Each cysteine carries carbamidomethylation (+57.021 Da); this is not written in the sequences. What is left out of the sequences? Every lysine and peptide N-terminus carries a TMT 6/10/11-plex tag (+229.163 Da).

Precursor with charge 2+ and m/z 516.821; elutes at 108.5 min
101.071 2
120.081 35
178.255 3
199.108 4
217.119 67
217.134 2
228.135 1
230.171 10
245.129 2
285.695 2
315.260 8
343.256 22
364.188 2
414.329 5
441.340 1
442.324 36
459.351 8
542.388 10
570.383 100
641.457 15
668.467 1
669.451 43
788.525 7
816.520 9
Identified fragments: 217.119 = y2, 364.188 = y3, 343.256 = b1, 442.324 = b2, 570.383 = b3, 669.451 = b4, 816.520 = b5, 199.108 = y2-H2O, 315.260 = a1, 414.329 = a2, 542.388 = a3, 641.457 = a4, 788.525 = a5, 217.134 = FP-CO internal, 228.135 = VQ internal, 245.129 = FP internal, 101.071 = imm Q, 120.081 = imm F, 230.171 = whole tag
Match: LVQVFPT
P(correct): 95%
Next best: -
Chemical formula: C47[13C]4H82N9[15N]O12 | Protein's organism: Desulfitobacterium hafniense | Precursor neutral mass: 1031.627 Da | Cleavage: one end was not made by the enzyme

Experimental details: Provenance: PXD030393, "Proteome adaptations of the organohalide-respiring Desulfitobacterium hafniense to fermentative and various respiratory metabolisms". The sample was sourced from Desulfitobacterium hafniense DCB-2. Experimental condition: strain: DCB-2; material: cells; extract: OFF-Gel peptide fraction; fraction: 04. Proteins were cut into peptides with trypsin. Recorded with HCD fragmentation (instrument: Orbitrap Fusion Lumos).